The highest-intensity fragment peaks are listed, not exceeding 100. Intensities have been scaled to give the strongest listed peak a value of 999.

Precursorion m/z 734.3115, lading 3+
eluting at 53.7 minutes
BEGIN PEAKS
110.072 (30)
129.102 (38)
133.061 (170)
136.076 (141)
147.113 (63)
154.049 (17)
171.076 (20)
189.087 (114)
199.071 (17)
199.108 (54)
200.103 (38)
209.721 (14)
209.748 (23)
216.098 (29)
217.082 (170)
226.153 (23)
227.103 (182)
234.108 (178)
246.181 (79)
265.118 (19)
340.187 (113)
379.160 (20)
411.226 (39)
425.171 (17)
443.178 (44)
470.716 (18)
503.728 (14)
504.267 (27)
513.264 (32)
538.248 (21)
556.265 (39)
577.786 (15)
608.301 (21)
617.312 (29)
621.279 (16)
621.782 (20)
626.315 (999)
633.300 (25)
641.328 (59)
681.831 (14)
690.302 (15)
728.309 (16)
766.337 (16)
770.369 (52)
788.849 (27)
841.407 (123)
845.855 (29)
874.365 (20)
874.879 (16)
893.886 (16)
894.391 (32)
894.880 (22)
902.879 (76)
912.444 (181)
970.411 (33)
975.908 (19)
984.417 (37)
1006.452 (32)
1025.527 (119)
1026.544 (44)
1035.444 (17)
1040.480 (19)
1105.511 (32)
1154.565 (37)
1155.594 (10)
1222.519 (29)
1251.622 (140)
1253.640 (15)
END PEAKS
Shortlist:
#1 KPGSDN(deam)GFHVSDYGNNGGYTN - 35%
#2 KPGSDNGFHVSDYGNN(deam)GGYTN - 25%
#3 KPGSDNGFHVSDYGN(deam)NGGYTN - 10%
Localization is not certain.
Observed mass: 2199.913 Da
Peaks accounted for, taking the likeliest candidate:
110.07 imm(H)
133.06 y1
136.08 imm(Y)
216.10 y2-H2O
217.08 y2-NH3
226.15 b2
234.11 y2
379.16 y3-H2O
621.78 b12^2
728.31 p-H2O^3
788.85 b15^2
845.86 b16^2
874.37 b17^2
893.89 b18-H2O^2
894.39 b18-H2O^2 isotope
902.88 b18^2
975.91 b19-NH3^2
984.42 b19^2
1040.48 b10

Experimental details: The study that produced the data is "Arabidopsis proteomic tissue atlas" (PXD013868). This sample is of Arabidopsis thaliana origin. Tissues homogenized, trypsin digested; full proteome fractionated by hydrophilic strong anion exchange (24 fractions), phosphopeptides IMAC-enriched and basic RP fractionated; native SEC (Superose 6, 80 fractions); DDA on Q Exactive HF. Experimental condition: strain: Columbia-0; genotype: wild type. The peptides come from proteins digested with trypsin. Tandem mass spectra were obtained on Q Exactive HF by means of HCD fragmentation.